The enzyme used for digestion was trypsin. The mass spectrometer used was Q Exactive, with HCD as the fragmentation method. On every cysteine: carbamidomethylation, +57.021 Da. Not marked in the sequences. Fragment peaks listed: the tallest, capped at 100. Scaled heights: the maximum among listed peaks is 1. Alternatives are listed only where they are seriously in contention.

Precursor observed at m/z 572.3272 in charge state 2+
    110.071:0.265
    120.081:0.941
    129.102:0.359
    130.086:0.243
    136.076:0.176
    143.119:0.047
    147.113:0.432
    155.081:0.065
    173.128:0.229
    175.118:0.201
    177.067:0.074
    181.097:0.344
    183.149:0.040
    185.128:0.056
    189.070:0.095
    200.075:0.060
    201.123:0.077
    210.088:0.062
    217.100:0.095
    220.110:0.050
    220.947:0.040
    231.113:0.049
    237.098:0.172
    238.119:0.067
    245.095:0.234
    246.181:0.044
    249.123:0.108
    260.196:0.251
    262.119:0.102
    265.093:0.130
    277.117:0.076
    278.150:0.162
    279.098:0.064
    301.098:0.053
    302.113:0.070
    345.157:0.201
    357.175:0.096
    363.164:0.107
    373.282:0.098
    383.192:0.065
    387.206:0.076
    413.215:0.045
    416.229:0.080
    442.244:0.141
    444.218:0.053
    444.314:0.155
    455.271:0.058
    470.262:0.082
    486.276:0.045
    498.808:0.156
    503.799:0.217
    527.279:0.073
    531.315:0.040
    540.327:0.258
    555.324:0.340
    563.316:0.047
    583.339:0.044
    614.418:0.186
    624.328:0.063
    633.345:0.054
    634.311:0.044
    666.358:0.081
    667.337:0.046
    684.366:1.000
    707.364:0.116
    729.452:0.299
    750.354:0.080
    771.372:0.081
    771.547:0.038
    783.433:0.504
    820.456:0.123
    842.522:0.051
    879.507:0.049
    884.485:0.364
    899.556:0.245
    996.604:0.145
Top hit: M(ox)PGIDGLALLK 99%
Modifications: oxidation on M1; Precursor error: +2.5 ppm; Intensity explained: 35%; Bonds covered: 9 of 10; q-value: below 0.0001
Marked peaks:
147.113	y1
129.102	y1-H2O
181.097	b2-CH4SO
729.452	y7
540.327	precursor-CH4SO++
260.196	y2
899.556	y9
130.086	y1-NH3
245.095	b2
614.418	y6
498.808	y10++
444.314	y4
996.604	y10
820.456	b9-CH4SO
373.282	y3
357.175	internal DGLA
217.100	a2
771.372	b8
302.113	b3
238.119	b3-CH4SO
383.192	internal PGID
842.522	y8
563.316	precursor-H2O++